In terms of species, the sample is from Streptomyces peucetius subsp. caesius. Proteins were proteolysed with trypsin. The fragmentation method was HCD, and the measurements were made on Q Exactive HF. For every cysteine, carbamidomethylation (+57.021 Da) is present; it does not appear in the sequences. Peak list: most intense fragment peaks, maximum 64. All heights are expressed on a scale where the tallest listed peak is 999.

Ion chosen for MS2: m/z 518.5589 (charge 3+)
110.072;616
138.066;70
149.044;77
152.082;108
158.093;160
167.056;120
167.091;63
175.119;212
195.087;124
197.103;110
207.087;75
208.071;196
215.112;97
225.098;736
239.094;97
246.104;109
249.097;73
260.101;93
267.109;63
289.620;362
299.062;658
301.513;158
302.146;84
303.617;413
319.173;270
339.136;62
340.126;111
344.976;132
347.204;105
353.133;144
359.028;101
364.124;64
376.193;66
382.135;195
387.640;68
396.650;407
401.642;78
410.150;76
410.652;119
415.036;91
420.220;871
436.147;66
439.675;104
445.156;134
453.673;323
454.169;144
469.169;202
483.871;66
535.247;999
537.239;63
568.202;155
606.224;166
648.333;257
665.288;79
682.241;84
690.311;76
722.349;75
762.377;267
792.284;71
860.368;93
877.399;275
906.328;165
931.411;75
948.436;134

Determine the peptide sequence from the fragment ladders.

Precursor neutral mass is 1552.655 Da (m/z 518.5589, charge state 3+).

We read the y series from the C-terminus, starting from water plus a proton (19.018):
y1 175.119: +156.101 = R
y3 319.173: +144.054 = possibly G + S (order not shown)
y4 420.220: +101.047 = T
y5 535.247: +115.027 = D
y6 648.333: +113.086 = L/I
y7 762.377: +114.044 = N
y8 877.399: +115.022 = D
y9 948.436: +71.037 = A
What is left from the last y ion to MH+: 605.23 = an open gap

b ladder from the N-terminus, baseline proton = 1.007:
b2 225.098: +224.091 = possibly H + S (order not shown)
b3 340.126: +115.028 = D
b4 469.169: +129.043 = E
b5 606.224: +137.055 = H
b? 792.284: +186.060 = possibly W, or A + D, or E + G (order not shown)
b? 906.328: +114.044 = N

These steps get as far as <224.091>DEHADNLDT<144.054>R, leaving the gaps open. Read L as L or I.

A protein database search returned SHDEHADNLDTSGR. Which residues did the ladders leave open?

Gap 224.091 -> SH (224.091)
Gap 144.054 -> SG (144.053)
The whole peptide comes to 1552.650 Da, against 1552.655 measured.

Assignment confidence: very strong, 99%
Annotation: 175.12 is y1 +R, 319.17 is y3 +SG, 420.22 is y4 +T, 535.25 is y5 +D, 648.33 is y6 +L, 762.38 is y7 +N, 877.40 is y8 +D, 948.44 is y9 +A, 665.29 is y12(2+) +DEH, 225.10 is b2 +SH, 340.13 is b3 +D, 469.17 is b4 +E, 606.22 is b5 +H, 303.62 is b5(2+), 339.14 is b6(2+) +A, 792.28 is b7 +D, 396.65 is b7(2+), 906.33 is b8 +N, 453.67 is b8(2+), 158.09 is y1-NH3, 215.11 is y2-NH3, 302.15 is y3-NH3, 860.37 is y8-NH3, 931.41 is y9-NH3, 207.09 is b2-H2O, 387.64 is b7-H2O(2+), 445.16 is b8-NH3(2+), 197.10 is a2, 249.10 is internal-EH-H2O, 267.11 is internal-EH, 364.12 is internal-HDE-H2O, 382.14 is internal-HDE, 110.07 is imm H